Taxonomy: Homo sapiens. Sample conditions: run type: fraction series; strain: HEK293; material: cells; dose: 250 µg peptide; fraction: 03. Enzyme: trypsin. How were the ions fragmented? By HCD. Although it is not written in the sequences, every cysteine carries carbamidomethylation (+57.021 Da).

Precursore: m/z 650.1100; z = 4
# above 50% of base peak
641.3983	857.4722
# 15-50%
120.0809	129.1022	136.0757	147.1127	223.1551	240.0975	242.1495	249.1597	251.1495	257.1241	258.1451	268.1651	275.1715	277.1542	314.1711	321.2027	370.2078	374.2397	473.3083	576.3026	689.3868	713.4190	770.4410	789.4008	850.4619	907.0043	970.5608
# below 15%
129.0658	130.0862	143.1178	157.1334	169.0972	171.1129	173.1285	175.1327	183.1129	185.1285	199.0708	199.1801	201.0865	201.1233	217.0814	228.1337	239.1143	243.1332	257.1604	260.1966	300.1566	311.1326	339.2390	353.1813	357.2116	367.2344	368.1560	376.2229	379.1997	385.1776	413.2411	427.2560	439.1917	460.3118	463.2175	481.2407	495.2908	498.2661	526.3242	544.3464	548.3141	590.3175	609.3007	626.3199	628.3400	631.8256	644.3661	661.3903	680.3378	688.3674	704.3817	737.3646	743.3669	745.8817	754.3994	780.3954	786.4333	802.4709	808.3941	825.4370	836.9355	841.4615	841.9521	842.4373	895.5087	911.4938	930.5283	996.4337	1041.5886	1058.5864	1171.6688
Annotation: {"129.1022": "y1-H2O", "130.0862": "y1-NH3", "136.0757": "immonium Y", "143.1178": "int VA-CO", "147.1127": "y1", "157.1334": "int AL-CO", "169.0972": "int PA", "171.1129": "int VA", "173.1285": "int LS-CO", "183.1129": "int LS-H2O", "185.1285": "int AL", "199.0708": "int SE-H2O", "201.0865": "int AE", "201.1233": "int LS", "217.0814": "int SE", "228.1337": "int VQ", "242.1495": "int IQ", "243.1332": "int EL", "249.1597": "a2", "257.1241": "int QQ", "257.1604": "y2-H2O", "258.1451": "y2-NH3", "268.1651": "int PAV", "275.1715": "y2", "277.1542": "b2", "300.1566": "int VAE", "314.1711": "int AEL", "321.2027": "y6^2", "357.2116": "y3-NH3", "367.2344": "int PAVV", "370.2078": "int IQQ", "374.2397": "y3", "376.2229": "b3", "413.2411": "int VAEL", "427.2560": "int AELI", "463.2175": "int YVAE", "473.3083": "y4", "495.2908": "int PAVVQ", "498.2661": "int QQLQ", "544.3464": "y5", "576.3026": "b5", "641.3983": "y6", "661.3903": "a6", "689.3868": "b6", "704.3817": "y13-H2O^2", "770.4410": "y7", "802.4709": "b7", "857.4722": "y8", "930.5283": "b8", "970.5608": "y9", "1041.5886": "y10", "1058.5864": "b9", "1171.6688": "b10"}
First choice: IYVAELIQQLQQQALSEPAVVQK isolated at M+1 (leaning, 75%) / IYVAELIQQLQQ(+0.98)QALSEPAVVQK (doubtful, 5%) / IYVAELIQQLQ(+0.98)QQALSEPAVVQK (doubtful, 5%)
Source protein: Large ribosomal subunit protein bL28m (MRPL28, Q13084)
Species: Homo sapiens
Observed mass: 2596.411 Da (M+1 peak)